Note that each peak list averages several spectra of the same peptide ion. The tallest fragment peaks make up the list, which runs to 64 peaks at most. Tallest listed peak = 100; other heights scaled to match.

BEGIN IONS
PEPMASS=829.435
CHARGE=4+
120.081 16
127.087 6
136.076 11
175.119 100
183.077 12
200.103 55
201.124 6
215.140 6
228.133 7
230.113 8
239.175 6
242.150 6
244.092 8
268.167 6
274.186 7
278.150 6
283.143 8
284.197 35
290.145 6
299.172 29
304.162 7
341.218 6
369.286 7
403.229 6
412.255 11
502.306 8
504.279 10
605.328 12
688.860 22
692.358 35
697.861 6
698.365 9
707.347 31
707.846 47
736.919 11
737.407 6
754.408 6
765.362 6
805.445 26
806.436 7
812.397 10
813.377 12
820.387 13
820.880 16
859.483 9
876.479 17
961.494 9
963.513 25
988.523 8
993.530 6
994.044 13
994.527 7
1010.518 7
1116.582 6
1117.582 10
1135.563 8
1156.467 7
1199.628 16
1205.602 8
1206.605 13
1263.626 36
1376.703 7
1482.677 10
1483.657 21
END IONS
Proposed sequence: AQVINTNSLSLITQN[+0.9840]NINK[+42.0106]NQSALSTSIER
ID confidence: 90%
PTMs: deamidation on N15 and acetylation on K19
Bonds covered: 11 of 29
Residues the ladder does not order: A1-Q2, N5-Q21, S27-I28
Fragment assignments: {"175.119": "y1", "200.103": "b2", "692.358": "y6", "299.172": "b3", "805.445": "y7", "963.513": "y9", "876.479": "y8", "605.328": "y5", "183.077": "b2-NH3", "412.255": "b4", "504.279": "y4", "230.113": "internal TQ", "244.092": "internal QN[+0.9840]", "228.133": "internal QV", "806.436": "y7 M+1", "304.162": "y2", "215.140": "internal IT", "201.124": "internal SL", "341.218": "internal QVI", "403.229": "y7^2"}

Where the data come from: The sample was sourced from Escherichia coli. How were the ions fragmented? By HCD.